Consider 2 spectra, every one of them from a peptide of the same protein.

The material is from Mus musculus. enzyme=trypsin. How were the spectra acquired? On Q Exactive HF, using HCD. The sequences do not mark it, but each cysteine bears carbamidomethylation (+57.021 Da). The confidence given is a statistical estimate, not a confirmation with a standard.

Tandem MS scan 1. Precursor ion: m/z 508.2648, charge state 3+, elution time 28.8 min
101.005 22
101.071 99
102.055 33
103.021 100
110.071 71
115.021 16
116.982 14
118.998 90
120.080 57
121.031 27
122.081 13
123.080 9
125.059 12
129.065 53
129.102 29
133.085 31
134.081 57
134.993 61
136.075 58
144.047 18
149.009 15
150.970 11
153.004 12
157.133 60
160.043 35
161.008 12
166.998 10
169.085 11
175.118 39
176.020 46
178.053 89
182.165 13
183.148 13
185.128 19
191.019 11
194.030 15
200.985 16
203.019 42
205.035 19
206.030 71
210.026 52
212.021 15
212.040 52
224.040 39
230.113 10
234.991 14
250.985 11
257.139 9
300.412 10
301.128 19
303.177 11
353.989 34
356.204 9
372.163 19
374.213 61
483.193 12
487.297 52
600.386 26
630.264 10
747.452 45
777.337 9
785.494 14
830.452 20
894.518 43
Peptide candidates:
- GAEAYHFFILAQR (prob. 99%)
Fragment annotation:
101.071 → a2
102.055 → imm(E)
110.071 → imm(H)
120.080 → imm(F)
129.065 → b2
136.075 → imm(Y)
175.118 → y1
230.113 → a3
303.177 → y2
356.204 → y3-H2O
372.163 → internal AYH
374.213 → y3
487.297 → y4
600.386 → y5
747.452 → y6
894.518 → y7

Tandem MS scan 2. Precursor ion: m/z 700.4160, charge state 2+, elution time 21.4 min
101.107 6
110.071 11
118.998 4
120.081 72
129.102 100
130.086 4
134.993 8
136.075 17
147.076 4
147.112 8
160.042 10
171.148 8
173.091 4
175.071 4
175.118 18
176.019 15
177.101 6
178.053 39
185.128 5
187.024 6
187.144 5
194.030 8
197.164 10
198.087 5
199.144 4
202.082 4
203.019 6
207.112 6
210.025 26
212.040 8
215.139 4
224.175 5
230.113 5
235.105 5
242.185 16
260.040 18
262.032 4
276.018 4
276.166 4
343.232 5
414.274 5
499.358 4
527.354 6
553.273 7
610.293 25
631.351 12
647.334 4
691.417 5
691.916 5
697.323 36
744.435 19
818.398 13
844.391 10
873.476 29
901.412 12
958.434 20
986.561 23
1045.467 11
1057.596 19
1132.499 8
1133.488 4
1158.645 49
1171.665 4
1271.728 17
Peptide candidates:
- KLTALEINQITR (prob. 99%)
Fragment annotation:
101.107 → a1
175.118 → y1
224.175 → b2-H2O
242.185 → b2
276.166 → y2
343.232 → b3
414.274 → b4
499.358 → a5
527.354 → b5
631.351 → y5
691.417 → prec-H2O 2+
691.916 → prec-H2O 2+ M+1
744.435 → y6
873.476 → y7
986.561 → y8
1057.596 → y9
1158.645 → y10
1271.728 → y11

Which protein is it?
WD repeat-containing protein 35 (Wdr35, Q8BND3).

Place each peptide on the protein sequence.
KLTALEINQITR (459-470), GAEAYHFFILAQR (1026-1038).

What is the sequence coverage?
They account for 25 of the protein's 1181 residues (2%).